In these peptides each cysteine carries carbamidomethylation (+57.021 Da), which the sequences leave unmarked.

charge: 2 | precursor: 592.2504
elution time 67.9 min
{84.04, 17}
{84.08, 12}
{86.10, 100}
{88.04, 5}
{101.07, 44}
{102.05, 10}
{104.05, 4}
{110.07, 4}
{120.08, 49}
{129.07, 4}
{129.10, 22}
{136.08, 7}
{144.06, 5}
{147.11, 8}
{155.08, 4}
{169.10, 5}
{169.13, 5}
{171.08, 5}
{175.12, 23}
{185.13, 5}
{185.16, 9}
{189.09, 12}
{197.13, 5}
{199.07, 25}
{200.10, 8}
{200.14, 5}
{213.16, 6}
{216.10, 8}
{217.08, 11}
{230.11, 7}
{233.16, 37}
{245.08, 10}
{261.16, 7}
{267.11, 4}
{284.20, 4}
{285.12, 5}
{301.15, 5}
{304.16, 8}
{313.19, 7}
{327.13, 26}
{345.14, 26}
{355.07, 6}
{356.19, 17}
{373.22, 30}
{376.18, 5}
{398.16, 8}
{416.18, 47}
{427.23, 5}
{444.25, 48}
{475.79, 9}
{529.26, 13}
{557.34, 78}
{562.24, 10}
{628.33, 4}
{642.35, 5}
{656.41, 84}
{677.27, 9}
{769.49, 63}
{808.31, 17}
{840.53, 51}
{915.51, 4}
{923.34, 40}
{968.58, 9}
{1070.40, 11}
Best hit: LFDMDEEER - 0.99
Modifications: none
Monoisotopic mass: 1182.4863 Da
Intensity explained: 35%
Backbone bonds with an ion: 7 of 8
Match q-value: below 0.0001
Protein match: Obg-like ATPase 1 (LOC115597645, A0A671YQK5)
Organism: Sparus aurata
Precursor neutral mass: 1182.486 Da
Order not shown by the fragments: none
Assigned peaks:
86.10 → imm L/I
120.08 → imm F
416.18 → y_3-NH3
923.34 → y_7
233.16 → a_2
175.12 → y_1
84.04 → imm E-H2O
808.31 → y_6
1070.40 → y_8
102.05 → imm E
562.24 → y_4
677.27 → y_5
304.16 → y_2
261.16 → b_2
376.18 → b_3
88.04 → imm D
104.05 → imm M
Probable second peptide in the scan: DTQALVLAPTR [z=2] - b_2 217.08, b_3 345.14, y_3 373.22, y_4 444.25, b_5 529.26, y_5 557.34, b_6 628.33, y_6 656.41, y_7 769.49, y_8 840.53, y_9 968.58

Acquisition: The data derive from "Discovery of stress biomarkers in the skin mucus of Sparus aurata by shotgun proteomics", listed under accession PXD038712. This sample is of Sparus aurata origin. Sample details: material: skin mucus; treatment: hypoxia. The peptides result from digestion with trypsin. MS instrument: Q Exactive.